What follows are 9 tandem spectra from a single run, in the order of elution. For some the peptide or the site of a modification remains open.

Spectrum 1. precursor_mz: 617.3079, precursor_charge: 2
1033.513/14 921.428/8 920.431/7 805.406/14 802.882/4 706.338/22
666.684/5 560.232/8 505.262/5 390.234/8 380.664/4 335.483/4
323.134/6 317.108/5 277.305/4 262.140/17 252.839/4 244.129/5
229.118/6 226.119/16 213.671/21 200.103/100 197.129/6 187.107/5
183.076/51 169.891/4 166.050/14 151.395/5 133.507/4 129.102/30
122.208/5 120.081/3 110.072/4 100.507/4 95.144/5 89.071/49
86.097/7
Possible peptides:
1) AQLDVSNDKDK as its M+1 isotope (confident)
Modified residues: none
Chemical formula: C50H85N15O21
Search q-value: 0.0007
Fragment ions:
y2	262.140
y3	390.234
y4	505.262
y6	706.338
y7	805.406
y8	920.431
y9	1033.513
b2	200.103
y1-H2O	129.102
y2-H2O	244.129
b2-NH3	183.076
internal VS	187.107
internal LD	229.118
internal SND	317.108
immonium L/I	86.097
y8 13C	921.428

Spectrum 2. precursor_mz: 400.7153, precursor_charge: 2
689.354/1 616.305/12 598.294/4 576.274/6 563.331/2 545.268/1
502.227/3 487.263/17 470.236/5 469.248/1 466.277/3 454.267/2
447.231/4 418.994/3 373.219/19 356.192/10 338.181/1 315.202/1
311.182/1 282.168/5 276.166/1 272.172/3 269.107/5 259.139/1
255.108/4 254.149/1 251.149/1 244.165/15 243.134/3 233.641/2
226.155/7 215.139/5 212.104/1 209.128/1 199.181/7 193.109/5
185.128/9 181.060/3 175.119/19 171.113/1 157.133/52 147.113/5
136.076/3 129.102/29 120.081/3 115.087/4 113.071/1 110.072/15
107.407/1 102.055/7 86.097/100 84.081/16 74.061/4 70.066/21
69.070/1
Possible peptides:
1) ALENPTR (confident)
Modified residues: none
Chemical formula: C33H57N11O12
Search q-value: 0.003
Fragment ions:
y1	175.119
y2	276.166
y3	373.219
y4	487.263
y5	616.305
b2	185.128
y2-NH3	259.139
y3-NH3	356.192
y4-H2O	469.248
y4-NH3	470.236
y5-H2O	598.294
a2	157.133
internal NP	212.104
internal LE-CO	215.139
internal LE	243.134
immonium P	70.066
immonium T	74.061
immonium L/I	86.097
immonium E	102.055

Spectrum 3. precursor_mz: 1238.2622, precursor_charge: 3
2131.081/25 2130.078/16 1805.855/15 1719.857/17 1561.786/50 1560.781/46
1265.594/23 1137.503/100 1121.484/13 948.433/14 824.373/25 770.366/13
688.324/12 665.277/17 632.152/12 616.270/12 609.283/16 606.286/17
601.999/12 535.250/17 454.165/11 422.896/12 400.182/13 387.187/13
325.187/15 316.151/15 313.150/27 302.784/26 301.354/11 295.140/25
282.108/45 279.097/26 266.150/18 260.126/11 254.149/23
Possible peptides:
1) ASLDYDPSVPNTSYAPVQSASPVVKPTDNTSSSSNK as its M+2 isotope (fairly confident)
Modified residues: none
Chemical formula: C158H248N42O61
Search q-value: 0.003
Fragment ions:
y6	609.283
y8	824.373
y11	1137.503
y12	1265.594
y15	1560.781
y21	2130.078
b4	387.187
b6	665.277
b9	948.433
b3-H2O	254.149
internal DY	279.097
internal PNT-H2O	295.140
internal PNT	313.150
internal SLD	316.151
internal PVQ	325.187
internal PNTS	400.182
y15 13C	1561.786
y21 13C	2131.081

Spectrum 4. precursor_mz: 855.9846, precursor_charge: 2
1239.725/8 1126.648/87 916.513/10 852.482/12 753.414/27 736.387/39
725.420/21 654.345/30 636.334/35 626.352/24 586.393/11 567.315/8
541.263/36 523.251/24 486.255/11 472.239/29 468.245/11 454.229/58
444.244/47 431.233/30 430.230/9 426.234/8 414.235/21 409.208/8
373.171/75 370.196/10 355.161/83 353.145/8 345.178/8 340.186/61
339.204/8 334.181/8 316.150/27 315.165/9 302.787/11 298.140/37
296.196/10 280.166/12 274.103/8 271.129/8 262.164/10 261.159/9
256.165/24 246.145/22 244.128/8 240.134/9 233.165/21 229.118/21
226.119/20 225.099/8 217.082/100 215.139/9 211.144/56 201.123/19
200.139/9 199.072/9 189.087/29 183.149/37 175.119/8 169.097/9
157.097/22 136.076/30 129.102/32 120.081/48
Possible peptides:
1) SEVGVIPIENSLVVQK (fairly confident)
Modified residues: none
Chemical formula: C76H131N19O25
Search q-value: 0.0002
Peptide ends: one end was not made by the enzyme
Fragment ions:
y5	586.393
y8	916.513
y10	1126.648
y11	1239.725
b2	217.082
b3	316.150
b4	373.171
b5	472.239
y1-H2O	129.102
b2-H2O	199.072
b3-H2O	298.140
b4-H2O	355.161
b5-H2O	454.229
b6-H2O	567.315
a2	189.087
a4	345.178
a5	444.244
internal VGV	256.165
internal NSL	315.165
internal PIE	340.186
internal NSLV	414.235
internal PIENS	541.263
internal PIENSL	654.345

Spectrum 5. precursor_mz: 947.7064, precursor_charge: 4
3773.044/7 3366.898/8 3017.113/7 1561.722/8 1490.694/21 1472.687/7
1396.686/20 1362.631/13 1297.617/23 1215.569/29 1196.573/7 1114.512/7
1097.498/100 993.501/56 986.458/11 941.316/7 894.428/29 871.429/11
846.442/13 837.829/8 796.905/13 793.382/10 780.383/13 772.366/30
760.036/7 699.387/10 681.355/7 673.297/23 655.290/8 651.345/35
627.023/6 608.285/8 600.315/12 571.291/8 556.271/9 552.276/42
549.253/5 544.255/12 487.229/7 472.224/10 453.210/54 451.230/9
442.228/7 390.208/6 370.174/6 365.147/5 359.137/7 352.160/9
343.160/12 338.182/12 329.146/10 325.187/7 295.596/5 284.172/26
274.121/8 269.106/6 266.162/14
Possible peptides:
1) SLHDVVENVKPTC(+57.02)LVGC(+57.02)STQAGAFTQDVVEEMHK as its M+2 isotope (confident)
Modified residues: carbamidomethylation on C13 and carbamidomethylation on C17
Chemical formula: C160H257N45O55S3
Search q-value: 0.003
Fragment ions:
y2	284.172
y4	544.255
y5	673.297
y6	772.366
y7	871.429
y8	986.458
y9	1114.512
y10	1215.569
y10^2	608.285
y11	1362.631
y13	1490.694
y14	1561.722
y20^2	1097.498
b3	338.182
b4	453.210
b5	552.276
b6	651.345
b7	780.383
b8	894.428
b9	993.501
b14^2	796.905
b15^2	846.442
y2-H2O	266.162
y5-H2O	655.290
y9-NH3^2	549.253
y13-H2O	1472.687
internal MH	269.106
internal C(+57.02)L	274.121
internal VEN	343.160
internal HDV	352.160
internal PTC(+57.02)	359.137
internal VVEN	442.228
internal HDVV	451.230
internal PTC(+57.02)L	472.224
internal KPTC(+57.02)	487.229
internal PTC(+57.02)LV	571.291

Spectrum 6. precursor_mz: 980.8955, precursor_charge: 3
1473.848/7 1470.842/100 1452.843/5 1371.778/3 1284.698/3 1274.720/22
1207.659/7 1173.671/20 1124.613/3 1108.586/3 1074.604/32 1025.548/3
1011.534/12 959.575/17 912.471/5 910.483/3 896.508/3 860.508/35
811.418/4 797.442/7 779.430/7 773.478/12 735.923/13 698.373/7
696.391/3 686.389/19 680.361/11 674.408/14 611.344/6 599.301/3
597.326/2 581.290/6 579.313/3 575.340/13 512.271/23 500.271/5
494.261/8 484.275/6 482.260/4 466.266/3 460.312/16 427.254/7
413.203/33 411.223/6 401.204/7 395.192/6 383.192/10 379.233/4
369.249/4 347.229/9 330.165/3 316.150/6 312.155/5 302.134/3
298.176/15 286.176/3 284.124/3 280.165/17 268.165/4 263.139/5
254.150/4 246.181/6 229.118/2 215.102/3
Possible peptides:
1) IDLGTIDKLQLELTIEDIAVAITRASK as its M+1 isotope (doubtful)
2) VTQNNPKPIFLKFEKVYHPSILISK (doubtful)
Different peptides fit this precursor.
Fragment ions, assuming the first:
b2	229.118
b5	500.271
b13	1452.843
y14-NH3	1470.842
y14-NH3^2	735.923
b5-H2O	482.260
b21-NH3^2	1124.613
internal AIT-H2O	268.165
internal AIT	286.176
internal TID-H2O	312.155
internal TID	330.165
internal LQLE	484.275

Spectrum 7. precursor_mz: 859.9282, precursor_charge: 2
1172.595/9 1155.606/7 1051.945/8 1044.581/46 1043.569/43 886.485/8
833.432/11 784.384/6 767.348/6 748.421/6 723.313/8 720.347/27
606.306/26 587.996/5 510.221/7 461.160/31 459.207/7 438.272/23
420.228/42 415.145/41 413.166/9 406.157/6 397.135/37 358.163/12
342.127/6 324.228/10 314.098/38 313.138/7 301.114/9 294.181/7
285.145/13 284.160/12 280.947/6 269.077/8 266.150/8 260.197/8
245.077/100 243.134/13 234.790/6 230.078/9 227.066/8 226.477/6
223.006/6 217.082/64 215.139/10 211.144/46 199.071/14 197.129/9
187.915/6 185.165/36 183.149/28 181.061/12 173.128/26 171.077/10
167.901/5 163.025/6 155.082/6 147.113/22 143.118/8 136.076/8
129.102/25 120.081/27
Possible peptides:
1) DESTLEPLLNWC(+57.02)LK as its M+1 isotope (confident)
Modified residues: carbamidomethylation on C12
Chemical formula: C76H120N18O25S
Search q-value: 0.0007
Fragment ions:
y1	147.113
y2	260.197
y3	420.228
y4	606.306
y5	720.347
y6	833.432
y8	1043.569
b2	245.077
y1-H2O	129.102
b2-H2O	227.066
b3-H2O	314.098
b4-H2O	415.145
a2	217.082
internal PL-CO	183.149
internal TL-H2O	197.129
internal PL	211.144
internal TL	215.139
internal LE	243.134
internal PLL	324.228
internal PLLN	438.272
internal NWC(+57.02)	461.160
internal PLLNWC(+57.02)	784.384
y8 13C	1044.581

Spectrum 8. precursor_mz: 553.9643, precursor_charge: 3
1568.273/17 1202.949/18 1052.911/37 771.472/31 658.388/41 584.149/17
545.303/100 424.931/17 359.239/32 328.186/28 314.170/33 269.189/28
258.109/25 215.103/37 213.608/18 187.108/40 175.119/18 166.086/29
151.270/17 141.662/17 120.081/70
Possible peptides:
1) VDVIDVSC(+57.02)IIGEAIR as its M+1 isotope (confident)
Modified residues: carbamidomethylation on C8
Chemical formula: C71H123N19O24S
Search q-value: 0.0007
Fragment ions:
y1	175.119
y3	359.239
y5	545.303
y6	658.388
y7	771.472
b2	215.103
b3	314.170
a2	187.108
internal GEA	258.109
internal DVI	328.186

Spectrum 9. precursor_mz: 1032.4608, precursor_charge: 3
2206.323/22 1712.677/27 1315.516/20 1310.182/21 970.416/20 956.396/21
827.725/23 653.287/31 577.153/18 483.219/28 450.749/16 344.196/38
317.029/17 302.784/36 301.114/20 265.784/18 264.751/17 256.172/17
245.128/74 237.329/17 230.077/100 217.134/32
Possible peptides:
1) DNAISIPGIISGMNPNWNEDTSDESFDR as its M+1 isotope (tentative)
Fragment ions:
y5	653.287
y8	956.396
b2	230.077
b3	301.114
b5-H2O	483.219

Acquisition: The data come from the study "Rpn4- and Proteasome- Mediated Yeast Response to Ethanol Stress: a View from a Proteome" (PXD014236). The sample was taken from Saccharomyces cerevisiae. Baker's yeast strains (wild type, RPN4 deletion, and reduced-proteasome PRE1 promoter mutant) were exposed briefly to ethanol. The proteomes were compared to see how the ubiquitin-proteasome system and Rpn4 shape the ethanol stress response. The sample: medium: YPD. Digestion was done with trypsin. Instrument for these spectra: Q Exactive HF.